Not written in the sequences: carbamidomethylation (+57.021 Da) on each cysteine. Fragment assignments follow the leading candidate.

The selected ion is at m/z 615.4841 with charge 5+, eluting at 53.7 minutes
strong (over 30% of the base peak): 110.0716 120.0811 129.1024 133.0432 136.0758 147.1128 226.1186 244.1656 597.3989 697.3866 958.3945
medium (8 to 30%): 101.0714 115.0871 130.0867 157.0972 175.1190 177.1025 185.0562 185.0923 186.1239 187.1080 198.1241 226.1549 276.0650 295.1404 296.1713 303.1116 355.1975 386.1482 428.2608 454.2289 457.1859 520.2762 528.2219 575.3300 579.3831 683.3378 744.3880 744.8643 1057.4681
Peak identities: 129.1024 = y1-H2O, 136.0758 = imm Y, 120.0811 = imm F, 244.1656 = y2, 226.1186 = internal PQ, 958.3945 = b7, 697.3866 = y6, 147.1128 = y1, 133.0432 = imm C(cam), 520.2762 = b4, 744.8643 = y13++, 528.2219 = internal PQCAA, 386.1482 = internal PQC, 457.1859 = internal PQCA, 683.3378 = b5, 1057.4681 = b8, 101.0714 = imm Q, 130.0867 = y1-NH3, 454.2289 = internal PQVE, 303.1116 = internal CAA, 355.1975 = y3-H2O, 226.1549 = y2-H2O, 276.0650 = internal CD, 186.1239 = internal GK, 157.0972 = internal PS-CO, 198.1241 = internal PQ-CO, 185.0923 = internal PS, 187.1080 = y3++
What it could be:
1) KLYDYCDVPQCAAPSFDCGKPQVEPK as its M+1 isotope | 0.90
Modifications: only the fixed ones | Calculated mass: 3071.3827 Da | Explained intensity: 77% | Organism: Homo sapiens | Observed mass: 3072.384 Da (M+1 peak) | Order not shown by the fragments: K1-D4, C6-D7, P9-A13, P14-K20, P21-V23

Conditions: Organism: Homo sapiens. Sample conditions: material: colon tissue; method: LC-MS/MS, Q Exactive HF. Proteins were subjected to digestion with trypsin. Fragmented by HCD.